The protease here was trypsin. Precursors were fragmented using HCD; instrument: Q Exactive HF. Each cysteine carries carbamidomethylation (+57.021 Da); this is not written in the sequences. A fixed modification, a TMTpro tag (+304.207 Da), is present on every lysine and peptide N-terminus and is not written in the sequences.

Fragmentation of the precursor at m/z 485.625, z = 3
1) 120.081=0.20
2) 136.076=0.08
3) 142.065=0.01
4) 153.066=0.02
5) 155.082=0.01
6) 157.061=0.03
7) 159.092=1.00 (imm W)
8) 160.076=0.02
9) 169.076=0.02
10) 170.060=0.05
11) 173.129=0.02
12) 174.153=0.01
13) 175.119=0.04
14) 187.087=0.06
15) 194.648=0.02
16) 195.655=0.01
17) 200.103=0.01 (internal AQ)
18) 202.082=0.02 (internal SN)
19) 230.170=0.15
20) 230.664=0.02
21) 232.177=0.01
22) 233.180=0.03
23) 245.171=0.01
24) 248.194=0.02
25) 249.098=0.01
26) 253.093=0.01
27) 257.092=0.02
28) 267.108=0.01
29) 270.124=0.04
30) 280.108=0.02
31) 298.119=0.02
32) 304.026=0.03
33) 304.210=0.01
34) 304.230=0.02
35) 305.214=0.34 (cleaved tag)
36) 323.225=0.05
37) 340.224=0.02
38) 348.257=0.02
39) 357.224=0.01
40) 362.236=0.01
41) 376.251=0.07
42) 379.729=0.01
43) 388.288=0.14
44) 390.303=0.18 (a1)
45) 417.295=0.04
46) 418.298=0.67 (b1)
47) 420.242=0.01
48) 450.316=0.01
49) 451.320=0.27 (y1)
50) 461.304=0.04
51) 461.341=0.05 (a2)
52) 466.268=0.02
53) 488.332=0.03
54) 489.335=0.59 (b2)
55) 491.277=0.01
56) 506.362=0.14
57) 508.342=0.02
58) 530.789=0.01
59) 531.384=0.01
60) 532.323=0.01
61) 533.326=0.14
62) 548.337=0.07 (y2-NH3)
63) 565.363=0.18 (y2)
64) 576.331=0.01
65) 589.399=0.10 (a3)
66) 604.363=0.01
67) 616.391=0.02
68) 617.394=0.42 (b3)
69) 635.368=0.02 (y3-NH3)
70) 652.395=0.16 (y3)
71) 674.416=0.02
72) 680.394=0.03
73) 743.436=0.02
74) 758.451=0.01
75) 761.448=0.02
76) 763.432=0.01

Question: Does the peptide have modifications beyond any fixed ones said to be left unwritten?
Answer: No reportable modification.

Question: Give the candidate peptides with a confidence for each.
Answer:
1) LAQWSNK [very likely, 95%]

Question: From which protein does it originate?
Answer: Glutathione S-transferase Mu 1 (Gstm1, P04905), residues 212 to 218; it is shared, with other genes numbering 3.